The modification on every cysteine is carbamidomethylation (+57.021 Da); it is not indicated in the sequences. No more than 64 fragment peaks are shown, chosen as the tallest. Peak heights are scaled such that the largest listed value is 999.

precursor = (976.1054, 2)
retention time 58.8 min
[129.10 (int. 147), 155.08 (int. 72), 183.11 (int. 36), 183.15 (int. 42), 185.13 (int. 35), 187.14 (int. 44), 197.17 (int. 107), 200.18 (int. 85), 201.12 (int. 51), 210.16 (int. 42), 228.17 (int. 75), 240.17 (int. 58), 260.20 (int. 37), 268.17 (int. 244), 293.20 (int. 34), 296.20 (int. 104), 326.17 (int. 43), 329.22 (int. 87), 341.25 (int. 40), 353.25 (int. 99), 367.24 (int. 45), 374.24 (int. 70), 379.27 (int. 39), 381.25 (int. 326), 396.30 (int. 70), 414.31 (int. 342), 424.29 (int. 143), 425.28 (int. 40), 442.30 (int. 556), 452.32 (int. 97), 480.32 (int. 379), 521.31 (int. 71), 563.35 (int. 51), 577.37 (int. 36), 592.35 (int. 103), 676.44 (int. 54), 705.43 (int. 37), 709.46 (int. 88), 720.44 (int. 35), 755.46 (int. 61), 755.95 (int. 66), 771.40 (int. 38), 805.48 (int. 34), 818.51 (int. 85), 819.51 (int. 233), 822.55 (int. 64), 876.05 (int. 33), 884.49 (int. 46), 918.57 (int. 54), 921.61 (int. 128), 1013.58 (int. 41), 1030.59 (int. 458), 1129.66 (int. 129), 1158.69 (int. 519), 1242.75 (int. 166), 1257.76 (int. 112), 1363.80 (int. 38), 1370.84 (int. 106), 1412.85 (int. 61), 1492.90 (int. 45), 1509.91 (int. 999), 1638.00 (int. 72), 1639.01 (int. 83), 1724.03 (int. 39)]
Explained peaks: 129.10 (y1-H2O) | 155.08 (internal PG) | 183.11 (internal VT-H2O) | 185.13 (internal IA) | 200.18 (a2) | 201.12 (internal VT) | 210.16 (b2-H2O) | 228.17 (b2) | 260.20 (y2) | 268.17 (internal IPG) | 326.17 (internal PDL) | 329.22 (b3) | 374.24 (y3) | 381.25 (internal IPGI) | 414.31 (a4) | 424.29 (b4-H2O) | 442.30 (b4) | 480.32 (internal PGILV) | 521.31 (y4) | 577.37 (internal PGILVP) | 592.35 (y5) | 705.43 (y6) | 709.46 (b7) | 755.46 (y14 2+) | 818.51 (y7) | 822.55 (b8) | 921.61 (b9) | 1013.58 (y9-NH3) | 1030.59 (y9) | 1129.66 (y10) | 1242.75 (y11) | 1412.85 (y13) | 1509.91 (y14) | 1724.03 (y16)
What it could be:
- KVTIPGILVPDLIAFNLK (99%)
Modified residues: none; Chemical formula: C94H159N21O23; Calculated mass: 1950.1918 Da; Precursor error: +2.3 ppm; Backbone bonds with an ion: 13 of 17; Protein: WD repeat and coiled-coil-containing protein (WDCP, Q9H6R7); Protein's organism: Homo sapiens

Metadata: The material is from Homo sapiens. The peptides result from digestion with trypsin. Fragmentation: HCD.